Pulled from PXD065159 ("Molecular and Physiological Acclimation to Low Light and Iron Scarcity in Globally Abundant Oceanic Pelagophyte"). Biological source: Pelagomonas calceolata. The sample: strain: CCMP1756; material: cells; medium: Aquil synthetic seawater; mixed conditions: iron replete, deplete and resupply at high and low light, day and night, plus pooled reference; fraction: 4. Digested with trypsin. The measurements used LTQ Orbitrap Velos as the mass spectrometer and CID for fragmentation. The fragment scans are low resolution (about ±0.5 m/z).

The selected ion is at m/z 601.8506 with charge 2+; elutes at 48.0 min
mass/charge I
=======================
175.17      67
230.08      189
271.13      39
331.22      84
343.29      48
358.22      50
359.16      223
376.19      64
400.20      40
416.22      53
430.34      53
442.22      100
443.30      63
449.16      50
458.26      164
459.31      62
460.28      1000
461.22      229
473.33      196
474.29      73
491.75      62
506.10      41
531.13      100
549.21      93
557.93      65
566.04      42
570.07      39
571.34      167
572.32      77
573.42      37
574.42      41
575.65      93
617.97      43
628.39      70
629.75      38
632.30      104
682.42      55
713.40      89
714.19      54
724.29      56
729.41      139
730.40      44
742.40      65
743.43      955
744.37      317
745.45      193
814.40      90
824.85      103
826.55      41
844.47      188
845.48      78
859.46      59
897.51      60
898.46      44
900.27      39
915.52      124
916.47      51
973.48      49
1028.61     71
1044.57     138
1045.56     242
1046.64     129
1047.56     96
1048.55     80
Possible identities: {"[+229.1629]-EVLGDATLR": "very strong, 99%"}
Modifications: a TMT 6/10/11-plex tag on the N-terminus | Formula: C49[13C]4H92N13[15N]O17 | Calculated monoisotopic mass: 1201.6869 Da | Mass error: -0.2 ppm | Explained intensity: 61% | Backbone bonds with an ion: 8 of 8 | Source protein: Aspartate aminotransferase (PECAL_2P02960, A0A8J2WT57) | Location: 322-330 | Protein's organism: Pelagomonas calceolata | Precursor neutral mass: 1201.687 Da | Residues whose order the peaks leave open: none
Assigned peaks: 175.17 y1, 271.13 y2-NH3, 331.22 a1, 359.16 b1, 430.34 a2, 442.22 y4-H2O, 458.26 b2, 459.31 b2 M+1, 460.28 y4, 461.22 y4 M+1, 571.34 b3, 572.32 b3 M+1, 628.39 b4, 632.30 y6, 743.43 b5, 744.37 b5 M+1, 745.45 y7, 814.40 b6, 826.55 y8-H2O, 844.47 y8, 845.48 y8 M+1, 897.51 b7-H2O, 898.46 b7-H2O M+1, 915.52 b7, 916.47 b7 M+1, 1028.61 b8